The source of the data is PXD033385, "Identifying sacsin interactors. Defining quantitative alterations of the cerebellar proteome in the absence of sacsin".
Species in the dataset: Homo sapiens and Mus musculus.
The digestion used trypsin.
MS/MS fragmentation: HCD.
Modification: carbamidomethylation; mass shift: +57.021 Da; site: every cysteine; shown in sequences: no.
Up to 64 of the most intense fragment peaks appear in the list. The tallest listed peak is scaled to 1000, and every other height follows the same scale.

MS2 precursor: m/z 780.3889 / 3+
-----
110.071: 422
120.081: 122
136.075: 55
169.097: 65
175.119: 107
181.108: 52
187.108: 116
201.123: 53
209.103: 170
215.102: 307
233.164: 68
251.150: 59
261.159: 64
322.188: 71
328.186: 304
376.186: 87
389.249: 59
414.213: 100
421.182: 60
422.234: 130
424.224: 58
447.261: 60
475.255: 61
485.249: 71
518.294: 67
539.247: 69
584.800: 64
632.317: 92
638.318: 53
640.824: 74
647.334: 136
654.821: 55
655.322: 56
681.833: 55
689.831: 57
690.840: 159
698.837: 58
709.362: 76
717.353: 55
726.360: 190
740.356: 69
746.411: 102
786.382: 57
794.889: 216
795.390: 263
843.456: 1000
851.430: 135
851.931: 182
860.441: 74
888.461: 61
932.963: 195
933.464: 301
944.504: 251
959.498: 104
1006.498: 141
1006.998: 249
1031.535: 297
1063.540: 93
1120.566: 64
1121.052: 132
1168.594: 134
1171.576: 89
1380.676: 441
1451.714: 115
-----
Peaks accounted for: 175.119 (y1), 389.249 (y3), 518.294 (y4), 647.334 (y5), 746.411 (y6), 843.456 (y7), 422.234 (y7(2+)), 944.504 (y8), 1031.535 (y9), 1168.594 (y10), 584.800 (y10(2+)), 1380.676 (y12), 690.840 (y12(2+)), 1451.714 (y13), 726.360 (y13(2+)), 794.889 (y14(2+)), 851.430 (y15(2+)), 932.963 (y16(2+)), 1006.498 (y17(2+)), 215.102 (b2), 328.186 (b3), 475.255 (b4), 638.318 (b5), 888.461 (b7), 959.498 (b8), 1171.576 (b10), 654.821 (b11(2+)), 681.833 (y12-H2O(2+)), 717.353 (y13-H2O(2+)), 786.382 (y14-NH3(2+)), 187.108 (a2), 447.261 (a4), 169.097 (int AP), 181.108 (int HA-CO), 209.103 (int HA), 233.164 (int LF-CO), 251.150 (int LH), 261.159 (int LF), 322.188 (int LHA), 376.186 (int DLF), 414.213 (int YLH), 421.182 (int HAPD), 424.224 (int LFY), 485.249 (int YLHA), 539.247 (int DLFY), 110.071 (immonium H), 120.081 (immonium F), 136.075 (immonium Y), 655.322 (b11(2+)+i), 795.390 (y14(2+)+i), 851.931 (y15(2+)+i), 933.464 (y16(2+)+i), 1006.998 (y17(2+)+i)
Candidates:
- VDLFYLHAPDHSTPVEETLR (prob. 90%)
Elemental formula: C106H159N27O33 | Calculated monoisotopic mass: 2338.1594 Da | Error: -6.2 ppm | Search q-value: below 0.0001 | Taxon: Mus musculus | Precursor neutral mass: 2338.145 Da | Order not fixed by the main ion series: V1-D2, P9-D10, T18-L19